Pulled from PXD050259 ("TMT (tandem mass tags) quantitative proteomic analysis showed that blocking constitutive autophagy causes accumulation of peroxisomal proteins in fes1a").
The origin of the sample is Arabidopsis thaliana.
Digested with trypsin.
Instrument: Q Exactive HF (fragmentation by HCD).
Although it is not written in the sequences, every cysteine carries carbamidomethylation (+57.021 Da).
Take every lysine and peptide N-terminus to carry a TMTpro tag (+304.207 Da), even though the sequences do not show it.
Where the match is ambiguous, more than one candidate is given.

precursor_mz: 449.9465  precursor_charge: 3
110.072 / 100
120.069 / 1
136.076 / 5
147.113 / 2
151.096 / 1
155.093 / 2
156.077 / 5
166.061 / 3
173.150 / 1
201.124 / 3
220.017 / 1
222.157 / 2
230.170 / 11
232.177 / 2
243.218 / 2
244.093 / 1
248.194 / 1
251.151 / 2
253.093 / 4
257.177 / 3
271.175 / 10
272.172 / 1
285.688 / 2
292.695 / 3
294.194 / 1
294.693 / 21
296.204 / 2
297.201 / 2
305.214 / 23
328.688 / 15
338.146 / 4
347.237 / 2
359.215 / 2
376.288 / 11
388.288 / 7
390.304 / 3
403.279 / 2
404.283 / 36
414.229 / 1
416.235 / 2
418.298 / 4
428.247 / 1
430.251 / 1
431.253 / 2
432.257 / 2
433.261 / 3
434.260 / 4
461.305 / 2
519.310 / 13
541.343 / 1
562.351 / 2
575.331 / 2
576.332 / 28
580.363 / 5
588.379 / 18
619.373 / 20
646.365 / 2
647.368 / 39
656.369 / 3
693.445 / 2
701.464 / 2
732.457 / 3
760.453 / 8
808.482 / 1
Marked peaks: 110.072 (Imm-H) | 244.093 (internal N[+0.9840]GA) | 251.151 (internal IH) | 294.693 (y2++) | 305.214 (intact tag) | 376.288 (a1) | 404.283 (b1) | 519.310 (b2) | 576.332 (b3) | 588.379 (y2) | 619.373 (a4) | 647.368 (b4) | 701.464 (y3) | 732.457 (a5) | 760.453 (b5)
First choice: VN[+0.9840]GAIHK (0.95)
Chemical formula: C48[13C]14H104N12[15N]4O16
Theoretical neutral mass: 1346.8167 Da
Explained intensity: 69%
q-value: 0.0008